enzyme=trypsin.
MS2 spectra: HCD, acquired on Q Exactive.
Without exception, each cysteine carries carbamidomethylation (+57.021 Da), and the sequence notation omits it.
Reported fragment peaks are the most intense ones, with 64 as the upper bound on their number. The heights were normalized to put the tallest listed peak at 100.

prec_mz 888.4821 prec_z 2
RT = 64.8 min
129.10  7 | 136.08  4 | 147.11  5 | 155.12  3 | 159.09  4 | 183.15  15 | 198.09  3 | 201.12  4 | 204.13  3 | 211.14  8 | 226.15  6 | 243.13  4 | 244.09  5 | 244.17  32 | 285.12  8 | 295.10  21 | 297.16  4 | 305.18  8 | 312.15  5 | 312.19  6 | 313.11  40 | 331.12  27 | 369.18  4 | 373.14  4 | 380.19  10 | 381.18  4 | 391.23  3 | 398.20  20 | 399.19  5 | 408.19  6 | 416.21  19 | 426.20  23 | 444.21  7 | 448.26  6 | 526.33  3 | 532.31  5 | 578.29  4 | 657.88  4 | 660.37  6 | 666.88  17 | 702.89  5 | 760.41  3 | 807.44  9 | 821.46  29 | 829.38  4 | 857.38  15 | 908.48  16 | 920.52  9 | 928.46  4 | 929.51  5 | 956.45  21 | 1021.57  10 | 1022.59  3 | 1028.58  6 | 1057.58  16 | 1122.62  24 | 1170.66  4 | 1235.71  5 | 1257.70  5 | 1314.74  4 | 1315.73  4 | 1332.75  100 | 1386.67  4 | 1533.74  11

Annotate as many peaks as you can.
147.11 y1; 204.13 y2; 305.18 y3; 532.31 y5; 660.37 y6; 807.44 y7; 908.48 y8; 1021.57 y9; 1122.62 y10; 1235.71 y11; 1332.75 y12; 666.88 y12++; 244.09 b3; 331.12 b4; 444.21 b5; 129.10 y1-H2O; 1314.74 y12-H2O; 1315.73 y12-NH3; 313.11 b4-H2O; 426.20 b5-H2O; 416.21 a5; 183.15 int(IP-CO); 201.12 int(SI); 211.14 int(IP); 312.19 int(PIT); 526.33 int(PITLT)

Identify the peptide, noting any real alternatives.
EGGSIPITLTFQQVTGK, probability 99%

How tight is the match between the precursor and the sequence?
The expected m/z is 888.4805, making the error +1.8 ppm.

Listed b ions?
b3, b4 and b5.